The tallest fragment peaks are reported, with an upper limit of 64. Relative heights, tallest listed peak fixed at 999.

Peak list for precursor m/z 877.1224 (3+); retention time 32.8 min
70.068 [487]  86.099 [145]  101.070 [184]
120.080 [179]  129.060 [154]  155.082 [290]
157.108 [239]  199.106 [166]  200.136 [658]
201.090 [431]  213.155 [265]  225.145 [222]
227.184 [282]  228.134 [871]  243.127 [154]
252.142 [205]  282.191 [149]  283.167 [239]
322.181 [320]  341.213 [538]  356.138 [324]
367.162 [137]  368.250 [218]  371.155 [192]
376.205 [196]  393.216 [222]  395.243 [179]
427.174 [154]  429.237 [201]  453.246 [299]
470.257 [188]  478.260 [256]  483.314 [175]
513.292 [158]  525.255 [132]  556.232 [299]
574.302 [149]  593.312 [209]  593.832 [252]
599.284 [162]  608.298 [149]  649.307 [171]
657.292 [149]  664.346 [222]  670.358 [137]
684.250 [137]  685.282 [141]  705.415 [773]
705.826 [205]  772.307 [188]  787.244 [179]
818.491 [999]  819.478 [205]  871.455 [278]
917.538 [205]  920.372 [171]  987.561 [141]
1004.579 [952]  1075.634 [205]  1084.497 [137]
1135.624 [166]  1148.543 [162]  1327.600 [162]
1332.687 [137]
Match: NILEATGATPEEAEQASVIIQAAFR
Confidence: 0.99
Modified residues: none | Precursor error: +2.2 ppm | Source protein: Uncharacterized protein LOC724309 (LOC724309, A0A7M7L3U0) | Species: Apis mellifera | Observed mass: 2628.345 Da
Labelled peaks: 322.181 [y2+]; 393.216 [y3+]; 705.415 [y6+]; 818.491 [y7+]; 917.538 [y8+]; 1004.579 [y9+]; 1075.634 [y10+]; 1332.687 [y12+]; 228.134 [b2+]; 341.213 [b3+]; 470.257 [b4+]; 871.455 [b9+]; 157.108 [y1-H2O+]; 376.205 [y3-NH3+]; 987.561 [y9-NH3+]; 593.312 [y11-H2O++]; 593.832 [y11-NH3++]; 453.246 [b4-NH3+]; 200.136 [a2+]; 199.106 [TP internal]; 213.155 [VI internal]; 243.127 [LE internal]; 356.138 [PEE internal]; 427.174 [PEEA internal]; 70.068 [Imm-P]; 86.099 [Imm-L/I]; 101.070 [Imm-Q]; 120.080 [Imm-F]

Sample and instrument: Sample species: Apis mellifera. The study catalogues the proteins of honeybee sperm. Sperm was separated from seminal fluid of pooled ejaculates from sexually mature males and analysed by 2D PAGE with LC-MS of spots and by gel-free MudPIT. Experimental condition: material: sperm; time: adult male, 2-3 weeks after emergence; method: MudPIT, strong cation exchange then C18, Agilent QTOF. Proteolysis: trypsin.